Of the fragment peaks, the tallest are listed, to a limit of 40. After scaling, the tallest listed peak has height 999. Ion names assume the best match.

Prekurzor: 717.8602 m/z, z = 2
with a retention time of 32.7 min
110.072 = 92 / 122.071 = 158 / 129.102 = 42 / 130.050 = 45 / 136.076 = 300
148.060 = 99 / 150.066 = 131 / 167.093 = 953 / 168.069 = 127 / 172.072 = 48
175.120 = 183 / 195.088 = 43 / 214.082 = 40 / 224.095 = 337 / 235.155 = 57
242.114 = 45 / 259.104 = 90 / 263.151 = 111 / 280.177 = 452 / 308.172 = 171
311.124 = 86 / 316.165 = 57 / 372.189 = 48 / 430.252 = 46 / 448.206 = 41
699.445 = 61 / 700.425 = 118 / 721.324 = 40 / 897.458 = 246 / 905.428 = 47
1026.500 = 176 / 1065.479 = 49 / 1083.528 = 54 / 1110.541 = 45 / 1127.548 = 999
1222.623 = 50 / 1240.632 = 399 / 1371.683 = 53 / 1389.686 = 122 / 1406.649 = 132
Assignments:
| m/z | ion |
|---|---|
| 175.12 | y1 |
| 897.46 | y7 |
| 1026.50 | y8 |
| 1127.55 | y9 |
| 1240.63 | y10 |
| 195.09 | b1 |
| 308.17 | b2 |
| 1222.62 | y10-H2O |
| 167.09 | a1 |
| 280.18 | a2 |
| 172.07 | internal GN |
| 110.07 | Imm-H |
| 136.08 | Imm-Y |
Best candidate: (+57.02)-HLTEGNQYLFR
ID confidence: 0.50
Close rivals: H(+57.02)LTEGNQYLFR (0.40)
Organism: Mus musculus

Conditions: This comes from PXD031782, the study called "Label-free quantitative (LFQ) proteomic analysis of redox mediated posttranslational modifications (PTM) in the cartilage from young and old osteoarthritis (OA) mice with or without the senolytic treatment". Sampled organism(s): Mus musculus. The sample: strain: C57BL/6; material: knee joint cartilage; health: osteoarthritis (anterior cruciate ligament transection). The proteins had been digested by trypsin. The mass spectrometer used for acquisition was Q Exactive HF.